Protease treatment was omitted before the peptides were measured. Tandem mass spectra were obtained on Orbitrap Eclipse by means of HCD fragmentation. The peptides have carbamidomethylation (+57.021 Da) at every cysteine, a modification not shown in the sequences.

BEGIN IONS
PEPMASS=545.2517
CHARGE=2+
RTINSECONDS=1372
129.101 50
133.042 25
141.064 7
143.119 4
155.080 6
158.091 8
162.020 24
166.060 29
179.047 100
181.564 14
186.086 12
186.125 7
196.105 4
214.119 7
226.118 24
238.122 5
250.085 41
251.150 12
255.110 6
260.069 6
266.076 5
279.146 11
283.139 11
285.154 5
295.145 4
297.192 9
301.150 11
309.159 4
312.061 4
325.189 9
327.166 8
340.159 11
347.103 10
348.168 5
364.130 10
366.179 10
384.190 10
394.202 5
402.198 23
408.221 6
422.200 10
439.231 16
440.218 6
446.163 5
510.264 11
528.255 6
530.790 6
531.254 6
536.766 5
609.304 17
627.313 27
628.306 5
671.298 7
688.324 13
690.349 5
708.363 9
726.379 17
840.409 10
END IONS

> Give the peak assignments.
179.047 [y1+], 250.085 [y2+], 364.130 [y3+], 301.150 [b3+], 402.198 [b4+], 627.313 [b7+], 726.379 [b8+], 840.409 [b9+], 347.103 [y3-NH3+], 446.163 [y4-NH3+], 283.139 [b3-H2O+], 384.190 [b4-H2O+], 609.304 [b7-H2O+], 708.363 [b8-H2O+], 155.080 [int PG], 158.091 [int NA-CO], 186.086 [int NA], 186.125 [int GK], 214.119 [int VN], 226.118 [int PGA], 285.154 [int AVN], 325.189 [int PGAV], 327.166 [int TPGA], 439.231 [int PGAVN], 510.264 [int PGAVNA], 133.042 [imm C(cam)]

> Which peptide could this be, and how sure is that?
DGKTPGAVNAC
Reliability: 99%